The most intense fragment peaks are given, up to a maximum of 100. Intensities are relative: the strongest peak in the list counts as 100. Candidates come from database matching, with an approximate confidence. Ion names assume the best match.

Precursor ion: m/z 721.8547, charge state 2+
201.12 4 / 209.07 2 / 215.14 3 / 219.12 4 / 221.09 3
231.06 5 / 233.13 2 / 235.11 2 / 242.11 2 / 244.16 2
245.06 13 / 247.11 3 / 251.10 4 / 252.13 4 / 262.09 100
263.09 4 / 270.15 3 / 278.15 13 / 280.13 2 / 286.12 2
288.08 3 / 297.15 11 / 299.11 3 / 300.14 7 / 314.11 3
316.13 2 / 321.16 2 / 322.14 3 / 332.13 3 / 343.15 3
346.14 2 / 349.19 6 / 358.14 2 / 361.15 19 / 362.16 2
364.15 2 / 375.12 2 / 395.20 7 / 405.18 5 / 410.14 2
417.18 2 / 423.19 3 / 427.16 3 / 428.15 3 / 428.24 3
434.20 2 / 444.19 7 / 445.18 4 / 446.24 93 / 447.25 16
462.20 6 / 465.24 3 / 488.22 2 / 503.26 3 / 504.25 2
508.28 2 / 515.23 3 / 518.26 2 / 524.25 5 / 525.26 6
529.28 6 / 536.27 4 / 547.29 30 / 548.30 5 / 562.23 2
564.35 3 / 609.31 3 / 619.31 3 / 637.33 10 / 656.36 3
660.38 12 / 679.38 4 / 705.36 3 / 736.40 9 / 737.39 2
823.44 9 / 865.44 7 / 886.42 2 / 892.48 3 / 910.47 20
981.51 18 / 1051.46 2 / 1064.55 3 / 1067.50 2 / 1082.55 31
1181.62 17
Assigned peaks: 278.15 is y2 +MK, 349.19 is y3 +A, 446.24 is y4 +P, 547.29 is y5 +T, 660.38 is y6 +I, 823.44 is y7 +Y, 910.47 is y8 +S, 981.51 is y9 +A, 1082.55 is y10 +T, 1181.62 is y11 +V, 262.09 is b2 +NM[+15.9949], 361.15 is b3 +V, 462.20 is b4 +T, 529.28 is y5-18, 1064.55 is y10-18, 245.06 is b2-17, 343.15 is b3-18, 444.19 is b4-18, 445.18 is b4-17, 515.23 is b5-18, 215.14 is int(IT), 247.11 is int(M[+15.9949]V), 251.10 is int(SY), 322.14 is int(ASY), 423.19 is int(TASY)
Top candidate: NM[+15.9949]VTASYITPAMK
Estimated confidence: 99%
Elemental formula: C62H103N15O20S2
Theoretical neutral mass: 1441.6945 Da
Explained intensity: 66%
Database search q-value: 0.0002
Order not fixed by the main ion series: N1-M2, M12-K13

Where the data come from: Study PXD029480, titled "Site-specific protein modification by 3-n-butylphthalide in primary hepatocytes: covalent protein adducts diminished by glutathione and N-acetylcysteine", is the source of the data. Derived from Rattus norvegicus. The study compares the hepatotoxicity of 3-n-butylphthalide and its major metabolites in primary human and rat hepatocytes, and maps covalent protein adducts formed by the reactive metabolite 3-OH-NBP. It also tests whether glutathione or N-acetylcysteine reduces these adducts. The single deposited run appears to be a control sample from rat hepatocytes. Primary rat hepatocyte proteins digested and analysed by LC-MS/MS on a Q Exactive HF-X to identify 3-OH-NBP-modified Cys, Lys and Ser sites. The proteins had been digested by trypsin. The peptides were measured on Q Exactive HF-X.